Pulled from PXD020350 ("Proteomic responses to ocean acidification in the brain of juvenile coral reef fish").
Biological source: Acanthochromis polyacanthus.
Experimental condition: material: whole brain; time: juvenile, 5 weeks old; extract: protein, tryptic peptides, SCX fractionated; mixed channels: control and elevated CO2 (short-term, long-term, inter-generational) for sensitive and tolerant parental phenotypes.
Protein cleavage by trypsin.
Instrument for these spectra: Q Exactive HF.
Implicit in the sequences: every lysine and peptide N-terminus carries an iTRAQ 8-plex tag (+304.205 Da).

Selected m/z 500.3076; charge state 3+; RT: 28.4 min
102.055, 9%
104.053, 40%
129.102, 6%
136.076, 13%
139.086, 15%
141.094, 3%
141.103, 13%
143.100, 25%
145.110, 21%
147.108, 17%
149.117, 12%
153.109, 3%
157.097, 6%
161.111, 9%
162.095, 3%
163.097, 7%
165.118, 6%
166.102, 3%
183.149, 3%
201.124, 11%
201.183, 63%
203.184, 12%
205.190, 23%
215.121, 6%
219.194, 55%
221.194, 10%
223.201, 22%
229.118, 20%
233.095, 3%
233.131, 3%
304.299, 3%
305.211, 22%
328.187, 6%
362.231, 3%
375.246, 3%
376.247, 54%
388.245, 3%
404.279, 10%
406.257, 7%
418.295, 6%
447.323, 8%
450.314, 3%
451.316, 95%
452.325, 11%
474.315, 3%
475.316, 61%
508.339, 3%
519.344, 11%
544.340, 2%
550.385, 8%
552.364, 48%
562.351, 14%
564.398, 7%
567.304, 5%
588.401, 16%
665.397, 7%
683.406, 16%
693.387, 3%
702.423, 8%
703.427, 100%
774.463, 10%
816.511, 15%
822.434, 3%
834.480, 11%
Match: AVLDIMTK (prob. 99%)
Mods: only the fixed ones
Formula: C53[13C]14H119N15[15N]2O18S
Theoretical neutral mass: 1497.9050 Da
Precursor mass error: -2.7 ppm
Intensity explained: 51%
Bonds covered: 7 of 7
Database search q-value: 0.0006
Stretches of unproven order: none
Fragment annotation:
104.053	imm(M)
201.124	internal LD-CO
229.118	internal LD
233.095	internal MT
305.211	whole tag
328.187	internal VLD
376.247	b(1)
447.323	a(2)
451.316	y(1)
475.316	b(2)
552.364	y(2)
588.401	b(3)
665.397	y(3)-H2O
683.406	y(3)
703.427	b(4)
816.511	b(5)